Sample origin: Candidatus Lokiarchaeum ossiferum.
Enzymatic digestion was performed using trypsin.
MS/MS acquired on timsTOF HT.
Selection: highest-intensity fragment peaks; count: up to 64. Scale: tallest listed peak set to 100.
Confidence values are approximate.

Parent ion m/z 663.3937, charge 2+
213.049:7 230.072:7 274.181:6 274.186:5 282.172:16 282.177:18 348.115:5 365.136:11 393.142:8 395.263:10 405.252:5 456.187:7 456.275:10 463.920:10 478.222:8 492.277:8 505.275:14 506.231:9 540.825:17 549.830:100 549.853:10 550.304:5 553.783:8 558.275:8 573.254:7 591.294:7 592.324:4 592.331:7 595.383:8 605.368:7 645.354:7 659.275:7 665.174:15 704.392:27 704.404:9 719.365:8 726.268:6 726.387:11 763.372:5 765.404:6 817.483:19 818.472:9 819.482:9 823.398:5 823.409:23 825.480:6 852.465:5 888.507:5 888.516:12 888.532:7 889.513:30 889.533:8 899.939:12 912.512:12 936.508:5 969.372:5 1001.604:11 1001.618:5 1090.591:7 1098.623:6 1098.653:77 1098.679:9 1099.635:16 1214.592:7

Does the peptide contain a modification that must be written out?
No.

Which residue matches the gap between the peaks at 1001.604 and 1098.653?
Taking the difference yields 97.049, in agreement with proline (P), residue mass 97.053.

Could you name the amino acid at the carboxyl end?
R = arginine.

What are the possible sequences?
- NIPLALLSTEVR - confident, 99%

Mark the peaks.
y10++ 549.830; y10 1098.653; y6 704.392; y7 817.483; y10-H2O++ 540.825; y8 888.516; y9 1001.604; int IPLA 395.263; int PLALLS 595.383; b5-NH3 492.277; b6-NH3 605.368; y2 274.186

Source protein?
threonine--tRNA ligase (NEF87_001418, A0ABY6HNP2), residues 181 to 192.